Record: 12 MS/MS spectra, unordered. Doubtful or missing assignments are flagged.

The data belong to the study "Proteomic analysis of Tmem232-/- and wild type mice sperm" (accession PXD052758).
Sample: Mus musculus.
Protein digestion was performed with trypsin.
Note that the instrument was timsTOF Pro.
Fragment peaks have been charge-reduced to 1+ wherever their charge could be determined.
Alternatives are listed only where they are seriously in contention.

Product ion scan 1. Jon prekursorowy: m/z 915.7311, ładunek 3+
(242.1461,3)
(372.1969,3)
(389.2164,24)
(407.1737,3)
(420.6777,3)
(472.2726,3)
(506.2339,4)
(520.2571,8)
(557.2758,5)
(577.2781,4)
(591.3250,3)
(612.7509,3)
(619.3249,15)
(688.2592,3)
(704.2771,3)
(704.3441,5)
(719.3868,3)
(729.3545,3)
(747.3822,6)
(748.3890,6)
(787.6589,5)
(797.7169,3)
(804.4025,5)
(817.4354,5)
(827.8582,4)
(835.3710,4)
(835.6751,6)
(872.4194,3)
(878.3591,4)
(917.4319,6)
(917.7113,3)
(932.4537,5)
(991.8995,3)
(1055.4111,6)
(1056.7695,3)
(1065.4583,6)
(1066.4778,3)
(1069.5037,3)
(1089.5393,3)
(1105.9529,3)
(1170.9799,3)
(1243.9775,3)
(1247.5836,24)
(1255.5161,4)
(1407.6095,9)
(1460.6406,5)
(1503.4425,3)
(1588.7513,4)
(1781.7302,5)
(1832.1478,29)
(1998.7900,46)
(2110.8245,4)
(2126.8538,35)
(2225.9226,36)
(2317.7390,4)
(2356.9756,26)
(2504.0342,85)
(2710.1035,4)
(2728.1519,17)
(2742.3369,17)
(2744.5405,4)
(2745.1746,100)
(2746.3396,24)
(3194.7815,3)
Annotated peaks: -
Candidates, best first: none found

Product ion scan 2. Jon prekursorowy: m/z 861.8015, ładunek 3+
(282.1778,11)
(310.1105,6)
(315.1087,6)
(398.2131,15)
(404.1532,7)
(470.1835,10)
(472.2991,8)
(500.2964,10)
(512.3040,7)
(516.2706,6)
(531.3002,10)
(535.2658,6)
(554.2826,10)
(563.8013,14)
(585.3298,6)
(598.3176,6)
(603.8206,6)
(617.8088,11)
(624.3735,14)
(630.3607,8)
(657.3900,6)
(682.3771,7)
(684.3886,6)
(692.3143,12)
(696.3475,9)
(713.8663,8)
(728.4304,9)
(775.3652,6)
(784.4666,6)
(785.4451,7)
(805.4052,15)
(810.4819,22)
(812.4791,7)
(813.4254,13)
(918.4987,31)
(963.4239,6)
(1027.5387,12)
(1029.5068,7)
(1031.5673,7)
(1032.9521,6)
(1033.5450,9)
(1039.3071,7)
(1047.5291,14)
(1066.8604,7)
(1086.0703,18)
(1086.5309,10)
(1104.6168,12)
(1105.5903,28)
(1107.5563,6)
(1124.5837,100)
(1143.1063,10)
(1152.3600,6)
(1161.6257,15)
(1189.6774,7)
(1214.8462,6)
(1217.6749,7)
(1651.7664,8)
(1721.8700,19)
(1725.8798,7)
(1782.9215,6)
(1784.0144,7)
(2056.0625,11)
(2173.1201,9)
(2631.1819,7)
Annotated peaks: -
Candidates, best first: unassigned

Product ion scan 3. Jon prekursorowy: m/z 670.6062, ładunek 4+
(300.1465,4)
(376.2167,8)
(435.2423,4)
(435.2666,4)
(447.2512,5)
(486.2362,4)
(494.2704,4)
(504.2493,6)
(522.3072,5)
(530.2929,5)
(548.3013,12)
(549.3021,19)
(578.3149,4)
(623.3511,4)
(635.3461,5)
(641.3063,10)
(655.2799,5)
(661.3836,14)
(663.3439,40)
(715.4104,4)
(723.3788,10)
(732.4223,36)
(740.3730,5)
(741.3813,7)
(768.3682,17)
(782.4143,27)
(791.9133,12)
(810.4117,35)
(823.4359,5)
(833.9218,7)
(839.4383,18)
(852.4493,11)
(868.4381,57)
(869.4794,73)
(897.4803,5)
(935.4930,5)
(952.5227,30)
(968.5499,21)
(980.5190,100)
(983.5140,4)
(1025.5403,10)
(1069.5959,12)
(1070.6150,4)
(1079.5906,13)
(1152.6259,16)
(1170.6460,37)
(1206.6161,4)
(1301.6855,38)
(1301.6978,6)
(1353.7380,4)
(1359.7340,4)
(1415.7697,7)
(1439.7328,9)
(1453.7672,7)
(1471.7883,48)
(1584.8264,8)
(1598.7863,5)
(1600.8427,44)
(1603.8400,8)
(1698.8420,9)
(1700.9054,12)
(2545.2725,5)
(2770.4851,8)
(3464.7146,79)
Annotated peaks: -
Candidates, best first: no reliable match

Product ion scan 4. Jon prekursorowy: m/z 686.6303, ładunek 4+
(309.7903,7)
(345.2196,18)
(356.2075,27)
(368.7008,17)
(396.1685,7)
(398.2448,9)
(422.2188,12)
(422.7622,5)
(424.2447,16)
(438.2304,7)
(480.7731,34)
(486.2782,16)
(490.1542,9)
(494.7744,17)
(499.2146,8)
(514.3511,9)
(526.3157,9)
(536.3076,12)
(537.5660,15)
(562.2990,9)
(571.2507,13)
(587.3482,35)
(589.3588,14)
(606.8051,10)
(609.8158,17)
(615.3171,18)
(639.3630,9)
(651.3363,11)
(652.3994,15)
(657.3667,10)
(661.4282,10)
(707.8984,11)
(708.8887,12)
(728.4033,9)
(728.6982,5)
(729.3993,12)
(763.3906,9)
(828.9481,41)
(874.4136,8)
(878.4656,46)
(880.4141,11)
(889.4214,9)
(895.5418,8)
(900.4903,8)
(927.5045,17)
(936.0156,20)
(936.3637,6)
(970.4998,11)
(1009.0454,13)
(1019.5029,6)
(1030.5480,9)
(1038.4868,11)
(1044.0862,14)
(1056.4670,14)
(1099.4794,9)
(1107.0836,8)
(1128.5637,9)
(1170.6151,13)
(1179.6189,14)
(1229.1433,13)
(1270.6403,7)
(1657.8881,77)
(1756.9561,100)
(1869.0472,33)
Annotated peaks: -
Candidates, best first: unidentified

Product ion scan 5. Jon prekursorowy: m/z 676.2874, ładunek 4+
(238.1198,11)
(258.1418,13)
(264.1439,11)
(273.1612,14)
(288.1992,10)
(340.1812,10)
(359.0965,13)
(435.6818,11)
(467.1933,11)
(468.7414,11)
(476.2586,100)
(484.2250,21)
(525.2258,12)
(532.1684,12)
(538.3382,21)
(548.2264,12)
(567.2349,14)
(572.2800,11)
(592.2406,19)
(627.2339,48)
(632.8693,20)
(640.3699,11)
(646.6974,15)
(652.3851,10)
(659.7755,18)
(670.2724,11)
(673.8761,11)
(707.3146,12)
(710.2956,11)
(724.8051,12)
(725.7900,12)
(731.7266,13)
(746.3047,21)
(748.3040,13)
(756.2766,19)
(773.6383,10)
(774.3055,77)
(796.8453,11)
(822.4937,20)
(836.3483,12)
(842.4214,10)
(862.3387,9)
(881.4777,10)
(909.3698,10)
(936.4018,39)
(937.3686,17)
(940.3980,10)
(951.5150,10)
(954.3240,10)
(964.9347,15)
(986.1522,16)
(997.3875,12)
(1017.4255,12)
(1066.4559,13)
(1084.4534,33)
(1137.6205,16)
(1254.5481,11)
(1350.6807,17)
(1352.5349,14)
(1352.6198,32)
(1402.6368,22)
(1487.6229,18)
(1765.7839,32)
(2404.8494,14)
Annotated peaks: -
Candidates, best first: none found

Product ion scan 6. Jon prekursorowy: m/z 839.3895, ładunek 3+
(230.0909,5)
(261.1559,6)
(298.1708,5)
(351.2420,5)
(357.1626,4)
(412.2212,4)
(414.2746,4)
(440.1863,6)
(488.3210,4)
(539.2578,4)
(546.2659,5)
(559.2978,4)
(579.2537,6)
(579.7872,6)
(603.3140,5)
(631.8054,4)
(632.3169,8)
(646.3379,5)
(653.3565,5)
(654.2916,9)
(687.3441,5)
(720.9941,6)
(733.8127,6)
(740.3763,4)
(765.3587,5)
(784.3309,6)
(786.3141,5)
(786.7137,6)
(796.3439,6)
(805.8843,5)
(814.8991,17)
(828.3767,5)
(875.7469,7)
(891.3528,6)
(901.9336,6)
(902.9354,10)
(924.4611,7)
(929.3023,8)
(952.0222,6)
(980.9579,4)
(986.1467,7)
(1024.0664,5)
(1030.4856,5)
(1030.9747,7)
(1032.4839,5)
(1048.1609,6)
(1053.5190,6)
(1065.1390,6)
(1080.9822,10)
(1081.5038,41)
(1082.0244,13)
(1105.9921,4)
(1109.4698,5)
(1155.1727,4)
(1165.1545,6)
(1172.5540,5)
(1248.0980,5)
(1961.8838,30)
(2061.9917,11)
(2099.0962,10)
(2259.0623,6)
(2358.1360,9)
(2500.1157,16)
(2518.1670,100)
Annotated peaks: -
Candidates, best first: no peptide assigned

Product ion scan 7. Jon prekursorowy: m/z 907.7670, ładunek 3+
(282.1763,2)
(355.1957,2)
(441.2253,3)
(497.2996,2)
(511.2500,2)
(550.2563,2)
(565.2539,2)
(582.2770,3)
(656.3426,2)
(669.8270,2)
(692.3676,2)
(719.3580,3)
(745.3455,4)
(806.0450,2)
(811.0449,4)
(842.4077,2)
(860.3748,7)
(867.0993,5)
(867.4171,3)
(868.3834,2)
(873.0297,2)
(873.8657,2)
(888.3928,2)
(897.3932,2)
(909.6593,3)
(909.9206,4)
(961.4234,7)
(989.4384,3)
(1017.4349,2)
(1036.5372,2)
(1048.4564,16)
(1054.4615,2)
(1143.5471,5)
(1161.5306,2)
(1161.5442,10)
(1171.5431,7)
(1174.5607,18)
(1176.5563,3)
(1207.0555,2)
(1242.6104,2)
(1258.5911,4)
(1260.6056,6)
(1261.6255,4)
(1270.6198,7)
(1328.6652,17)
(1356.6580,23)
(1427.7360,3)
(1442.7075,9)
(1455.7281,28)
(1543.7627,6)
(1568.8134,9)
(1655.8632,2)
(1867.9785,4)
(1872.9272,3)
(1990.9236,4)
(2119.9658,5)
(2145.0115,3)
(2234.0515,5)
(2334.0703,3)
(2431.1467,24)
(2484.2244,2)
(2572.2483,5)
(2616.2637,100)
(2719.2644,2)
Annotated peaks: -
Candidates, best first: unassigned

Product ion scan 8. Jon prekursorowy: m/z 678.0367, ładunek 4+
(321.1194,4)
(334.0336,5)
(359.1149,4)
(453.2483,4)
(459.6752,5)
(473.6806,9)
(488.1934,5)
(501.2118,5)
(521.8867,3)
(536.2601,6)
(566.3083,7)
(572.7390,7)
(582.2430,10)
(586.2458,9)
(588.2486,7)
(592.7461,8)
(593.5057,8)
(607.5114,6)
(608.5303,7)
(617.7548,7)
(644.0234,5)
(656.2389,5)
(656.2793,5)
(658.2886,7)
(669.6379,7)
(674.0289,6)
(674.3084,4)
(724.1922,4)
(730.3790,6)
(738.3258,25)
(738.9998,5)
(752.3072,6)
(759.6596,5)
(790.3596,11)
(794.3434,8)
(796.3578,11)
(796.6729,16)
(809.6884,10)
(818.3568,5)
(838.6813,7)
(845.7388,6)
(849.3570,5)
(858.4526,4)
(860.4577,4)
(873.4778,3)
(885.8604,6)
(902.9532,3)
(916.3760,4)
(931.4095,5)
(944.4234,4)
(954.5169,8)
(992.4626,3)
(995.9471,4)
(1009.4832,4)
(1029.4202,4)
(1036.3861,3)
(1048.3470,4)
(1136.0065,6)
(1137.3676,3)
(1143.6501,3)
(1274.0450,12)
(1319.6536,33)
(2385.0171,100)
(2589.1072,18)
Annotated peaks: y(12) 2+ 674.3084, y(13) 2+ +Q 738.3258, y(14)-NH3 2+ 794.3434
Candidates, best first:
* ESEEVSDSELEQTDSC[Carbamidomethyl]TDPLPEGR [0.45]
* something else [0.55]

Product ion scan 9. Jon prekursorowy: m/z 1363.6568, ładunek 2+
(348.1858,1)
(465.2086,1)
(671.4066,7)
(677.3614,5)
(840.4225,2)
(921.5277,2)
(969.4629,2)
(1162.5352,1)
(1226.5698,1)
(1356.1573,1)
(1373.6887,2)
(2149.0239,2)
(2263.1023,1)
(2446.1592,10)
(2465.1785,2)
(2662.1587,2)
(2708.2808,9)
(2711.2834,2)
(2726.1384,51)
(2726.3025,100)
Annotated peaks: -
Candidates, best first: no confident match

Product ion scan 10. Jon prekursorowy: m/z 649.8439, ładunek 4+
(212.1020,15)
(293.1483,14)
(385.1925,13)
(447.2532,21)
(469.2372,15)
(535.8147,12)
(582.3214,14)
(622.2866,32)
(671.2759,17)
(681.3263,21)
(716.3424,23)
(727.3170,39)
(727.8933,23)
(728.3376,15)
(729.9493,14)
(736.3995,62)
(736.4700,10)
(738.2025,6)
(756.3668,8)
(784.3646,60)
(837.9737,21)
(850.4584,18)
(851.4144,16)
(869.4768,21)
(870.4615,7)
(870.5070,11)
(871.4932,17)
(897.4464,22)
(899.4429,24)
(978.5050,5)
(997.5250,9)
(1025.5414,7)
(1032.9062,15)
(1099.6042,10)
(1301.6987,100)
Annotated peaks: -
Candidates, best first: not identified

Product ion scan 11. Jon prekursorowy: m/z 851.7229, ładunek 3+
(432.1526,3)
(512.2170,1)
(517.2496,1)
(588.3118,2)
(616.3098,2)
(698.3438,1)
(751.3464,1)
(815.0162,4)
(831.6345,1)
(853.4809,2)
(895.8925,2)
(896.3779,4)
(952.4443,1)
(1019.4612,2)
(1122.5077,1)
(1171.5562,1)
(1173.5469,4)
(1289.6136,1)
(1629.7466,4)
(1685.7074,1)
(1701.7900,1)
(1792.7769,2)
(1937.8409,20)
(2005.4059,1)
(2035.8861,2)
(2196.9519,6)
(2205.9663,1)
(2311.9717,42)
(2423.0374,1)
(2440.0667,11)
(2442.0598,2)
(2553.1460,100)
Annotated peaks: y(20) 2440.0667, b(13) 1629.7466, y(9)-H2O 1019.4612, y(20)-NH3 2423.0374, prec 2553.1460
Candidates, best first:
* LHYC[Carbamidomethyl]GRNVIENC[Carbamidomethyl]IC[Carbamidomethyl]ANMSVSR [0.40]
* ISEPSVEANSHYGYDDVSGNDAVK [0.10]
* something else [0.50]

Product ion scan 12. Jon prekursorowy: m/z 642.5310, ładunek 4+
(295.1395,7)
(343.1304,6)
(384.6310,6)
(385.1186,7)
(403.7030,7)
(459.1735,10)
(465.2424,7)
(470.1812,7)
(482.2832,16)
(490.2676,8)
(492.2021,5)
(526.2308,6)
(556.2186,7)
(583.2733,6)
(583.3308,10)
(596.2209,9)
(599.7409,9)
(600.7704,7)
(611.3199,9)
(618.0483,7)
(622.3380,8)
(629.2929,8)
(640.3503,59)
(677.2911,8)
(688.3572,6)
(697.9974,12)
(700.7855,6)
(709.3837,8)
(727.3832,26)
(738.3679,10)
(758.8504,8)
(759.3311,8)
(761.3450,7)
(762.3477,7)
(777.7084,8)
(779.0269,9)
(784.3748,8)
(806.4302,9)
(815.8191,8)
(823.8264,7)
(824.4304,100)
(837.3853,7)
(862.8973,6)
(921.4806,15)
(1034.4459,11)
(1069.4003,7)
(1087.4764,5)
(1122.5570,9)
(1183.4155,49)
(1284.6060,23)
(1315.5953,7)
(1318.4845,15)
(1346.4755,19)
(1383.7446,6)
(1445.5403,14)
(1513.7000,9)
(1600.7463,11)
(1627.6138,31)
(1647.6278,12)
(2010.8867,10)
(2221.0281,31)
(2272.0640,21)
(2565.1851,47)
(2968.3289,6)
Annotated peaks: -
Candidates, best first: unknown